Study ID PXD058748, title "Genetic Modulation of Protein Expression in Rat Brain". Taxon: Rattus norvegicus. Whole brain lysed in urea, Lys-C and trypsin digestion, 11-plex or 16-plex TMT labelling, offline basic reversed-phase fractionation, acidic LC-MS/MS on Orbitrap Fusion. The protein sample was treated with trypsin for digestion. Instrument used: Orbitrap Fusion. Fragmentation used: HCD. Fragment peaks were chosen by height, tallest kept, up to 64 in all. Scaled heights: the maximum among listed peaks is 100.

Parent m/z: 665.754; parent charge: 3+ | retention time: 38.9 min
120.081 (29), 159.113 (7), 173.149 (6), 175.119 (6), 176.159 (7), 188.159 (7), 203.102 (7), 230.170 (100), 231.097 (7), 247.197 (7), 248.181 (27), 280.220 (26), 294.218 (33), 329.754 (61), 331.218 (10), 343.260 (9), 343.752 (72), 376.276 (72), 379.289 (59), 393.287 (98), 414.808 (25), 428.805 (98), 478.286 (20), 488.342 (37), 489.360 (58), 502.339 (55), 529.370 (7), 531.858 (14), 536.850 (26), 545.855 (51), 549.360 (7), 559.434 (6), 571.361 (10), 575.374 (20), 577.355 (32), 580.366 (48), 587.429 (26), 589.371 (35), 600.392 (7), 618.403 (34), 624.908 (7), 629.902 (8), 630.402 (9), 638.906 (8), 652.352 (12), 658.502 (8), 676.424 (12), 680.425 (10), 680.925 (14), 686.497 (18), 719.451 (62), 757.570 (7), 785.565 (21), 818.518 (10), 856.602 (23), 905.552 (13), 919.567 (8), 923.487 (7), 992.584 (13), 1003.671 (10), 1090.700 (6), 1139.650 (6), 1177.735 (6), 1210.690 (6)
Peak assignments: y1 = 376.276, y2 = 489.360, y3 = 618.403, y4 = 719.451, y5 = 818.518, y6 = 905.552, y7 = 992.584, y8 = 1139.650, y9 = 1210.690, b1 = 587.429, b1 2+ = 294.218, b2 = 686.497, b2 2+ = 343.752, b3 = 785.565, b3 2+ = 393.287, b4 = 856.602, b4 2+ = 428.805, b5 = 1003.671, b5 2+ = 502.339, b6 = 1090.700, b6 2+ = 545.855, b7 = 1177.735, b7 2+ = 589.371, b8 2+ = 638.906, y3-H2O = 600.392, b6-H2O 2+ = 536.850, b7-H2O 2+ = 580.366, b8-H2O 2+ = 629.902, b9-H2O 2+ = 680.425, a1 = 559.434, a2 = 658.502, a3 = 757.570, internal-TE-CO = 203.102, internal-TE = 231.097, immonium F = 120.081, tag ion = 230.170, b8-H2O 2+ 13C = 630.402, b9-H2O 2+ 13C = 680.925
Sequence: (+229.16)-K(+229.16)VVAFSSVTELK(+229.16)
Conf.: 99%
PTMs: a TMT 6/10/11-plex tag on the N-terminus, a TMT 6/10/11-plex tag on K1 and a TMT 6/10/11-plex tag on K12
Elemental formula: C84[13C]12H162N17[15N]3O24
Share of listed intensity explained: 71%
Backbone bonds with an ion: 11 of 11
Protein: ATP-dependent 6-phosphofructokinase, liver type (Pfkl, P30835)